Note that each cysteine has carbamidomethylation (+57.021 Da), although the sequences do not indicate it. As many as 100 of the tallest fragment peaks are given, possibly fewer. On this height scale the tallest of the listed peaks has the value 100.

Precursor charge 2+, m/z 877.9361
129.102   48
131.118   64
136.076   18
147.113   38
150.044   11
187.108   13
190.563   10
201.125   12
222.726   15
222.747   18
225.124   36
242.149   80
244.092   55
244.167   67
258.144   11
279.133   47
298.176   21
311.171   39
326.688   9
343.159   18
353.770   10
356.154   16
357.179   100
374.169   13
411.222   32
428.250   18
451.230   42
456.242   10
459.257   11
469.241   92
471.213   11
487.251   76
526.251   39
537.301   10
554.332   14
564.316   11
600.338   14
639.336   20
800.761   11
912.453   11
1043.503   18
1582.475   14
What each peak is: y1 +K at 147.113, y3 +YT at 411.222, y4 +D at 526.251, y5 +I at 639.336, y8 +SSV at 912.453, y9 +M at 1043.503, b2 +IQ at 242.149, b3 +D at 357.179, b4 +V at 456.242, y1-H2O at 129.102, b2-NH3 at 225.124, a4 at 428.250, int. QDV at 343.159, immonium Y at 136.076
Ranking:
1) IQDVQQMSSVIDYTK (confidence 99%)
Mods: none
Elemental formula: C75H123N19O27S
Precursor mass error: +1.1 ppm
Share of listed intensity explained: 40%
Source protein: ATP synthase subunit 4 (SMACR_00437, A0A8S8ZMA4)
Residues: 140-154
Observed mass: 1753.858 Da
Order not shown by the fragments: I1-Q2, S8-V10, Y13-T14

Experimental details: The sample analysed here came from Sordaria macrospora. Sample conditions: material: mycelium, biotin affinity-enriched proteins; medium: Biomalt maize medium. The enzyme used for digestion was trypsin. MS instrument: Q Exactive HF. Multiply charged fragments may be listed at their singly charged m/z, since the data were charge-deconvoluted.